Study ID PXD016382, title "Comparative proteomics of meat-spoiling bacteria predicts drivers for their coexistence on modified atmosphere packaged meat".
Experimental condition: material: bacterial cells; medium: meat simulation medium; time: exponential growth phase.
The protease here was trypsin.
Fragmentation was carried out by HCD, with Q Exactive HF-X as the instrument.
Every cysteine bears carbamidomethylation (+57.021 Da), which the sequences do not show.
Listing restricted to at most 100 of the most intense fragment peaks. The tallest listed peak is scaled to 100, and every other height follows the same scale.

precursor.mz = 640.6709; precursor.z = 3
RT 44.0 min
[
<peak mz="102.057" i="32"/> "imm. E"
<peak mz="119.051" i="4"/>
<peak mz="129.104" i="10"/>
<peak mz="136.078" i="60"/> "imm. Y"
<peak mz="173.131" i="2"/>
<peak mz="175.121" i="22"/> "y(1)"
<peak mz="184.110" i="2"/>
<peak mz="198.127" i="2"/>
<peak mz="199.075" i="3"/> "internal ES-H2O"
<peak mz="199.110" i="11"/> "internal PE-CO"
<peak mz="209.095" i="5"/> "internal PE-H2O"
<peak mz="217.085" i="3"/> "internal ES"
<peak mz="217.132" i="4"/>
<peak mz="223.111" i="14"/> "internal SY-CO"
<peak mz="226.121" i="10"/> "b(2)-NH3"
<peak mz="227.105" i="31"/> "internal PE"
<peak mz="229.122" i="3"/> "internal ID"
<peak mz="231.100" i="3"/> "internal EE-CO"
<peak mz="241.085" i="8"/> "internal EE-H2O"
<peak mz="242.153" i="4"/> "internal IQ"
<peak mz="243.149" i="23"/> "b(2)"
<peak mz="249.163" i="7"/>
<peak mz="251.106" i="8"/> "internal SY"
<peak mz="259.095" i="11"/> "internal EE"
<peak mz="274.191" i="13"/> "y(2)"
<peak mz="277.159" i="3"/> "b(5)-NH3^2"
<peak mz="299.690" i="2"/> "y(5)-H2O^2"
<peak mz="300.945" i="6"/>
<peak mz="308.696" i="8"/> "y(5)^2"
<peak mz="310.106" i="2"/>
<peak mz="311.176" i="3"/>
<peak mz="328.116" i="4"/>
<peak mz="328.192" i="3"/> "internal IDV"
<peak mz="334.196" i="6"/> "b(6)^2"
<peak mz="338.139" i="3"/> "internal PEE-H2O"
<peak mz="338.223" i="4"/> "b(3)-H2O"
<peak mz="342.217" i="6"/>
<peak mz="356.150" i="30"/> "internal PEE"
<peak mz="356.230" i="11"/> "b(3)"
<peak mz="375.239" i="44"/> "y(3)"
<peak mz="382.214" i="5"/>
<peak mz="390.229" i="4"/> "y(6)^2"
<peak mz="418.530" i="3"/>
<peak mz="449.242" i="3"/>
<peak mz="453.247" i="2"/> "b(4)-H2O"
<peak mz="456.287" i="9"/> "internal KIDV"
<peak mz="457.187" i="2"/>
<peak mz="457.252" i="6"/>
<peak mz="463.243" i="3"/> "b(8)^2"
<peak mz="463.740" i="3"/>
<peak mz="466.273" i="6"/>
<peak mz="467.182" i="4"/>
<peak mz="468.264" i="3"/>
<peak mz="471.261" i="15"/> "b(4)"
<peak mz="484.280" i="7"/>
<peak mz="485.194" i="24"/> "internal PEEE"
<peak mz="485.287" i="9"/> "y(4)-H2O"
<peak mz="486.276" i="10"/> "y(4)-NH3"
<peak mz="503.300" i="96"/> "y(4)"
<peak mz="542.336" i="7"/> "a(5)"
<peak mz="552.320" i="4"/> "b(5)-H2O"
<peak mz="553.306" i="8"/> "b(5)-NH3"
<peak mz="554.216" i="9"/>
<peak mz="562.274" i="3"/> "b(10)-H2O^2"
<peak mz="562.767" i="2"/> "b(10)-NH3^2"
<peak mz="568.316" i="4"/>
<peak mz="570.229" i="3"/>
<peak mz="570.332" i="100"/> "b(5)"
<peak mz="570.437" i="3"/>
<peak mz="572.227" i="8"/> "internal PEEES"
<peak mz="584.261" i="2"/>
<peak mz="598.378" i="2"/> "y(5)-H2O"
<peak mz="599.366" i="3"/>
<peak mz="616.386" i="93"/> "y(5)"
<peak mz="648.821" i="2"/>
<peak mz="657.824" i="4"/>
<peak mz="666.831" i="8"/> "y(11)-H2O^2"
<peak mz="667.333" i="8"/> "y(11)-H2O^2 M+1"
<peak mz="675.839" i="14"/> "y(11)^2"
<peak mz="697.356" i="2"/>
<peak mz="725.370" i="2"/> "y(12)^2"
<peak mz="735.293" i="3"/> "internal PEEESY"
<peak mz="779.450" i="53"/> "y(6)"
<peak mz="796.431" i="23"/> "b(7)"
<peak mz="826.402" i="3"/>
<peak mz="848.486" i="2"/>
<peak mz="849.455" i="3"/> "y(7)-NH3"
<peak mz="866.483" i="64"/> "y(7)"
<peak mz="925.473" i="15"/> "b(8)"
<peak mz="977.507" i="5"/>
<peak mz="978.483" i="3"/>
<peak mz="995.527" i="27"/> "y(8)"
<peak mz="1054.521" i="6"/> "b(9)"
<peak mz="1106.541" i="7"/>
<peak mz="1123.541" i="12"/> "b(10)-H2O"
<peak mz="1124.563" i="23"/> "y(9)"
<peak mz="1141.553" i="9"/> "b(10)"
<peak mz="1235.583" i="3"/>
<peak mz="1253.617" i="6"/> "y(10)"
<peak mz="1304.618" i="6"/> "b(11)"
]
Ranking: {"NKIDVPEEESYIQTVR": 0.99}
Modifications: none
Calculated mass: 1918.9636 Da
Share of listed intensity explained: 88%
Bonds covered: 14 of 15
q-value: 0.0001
Protein's organism: Carnobacterium maltaromaticum
Order not fixed by the main ion series: N1-K2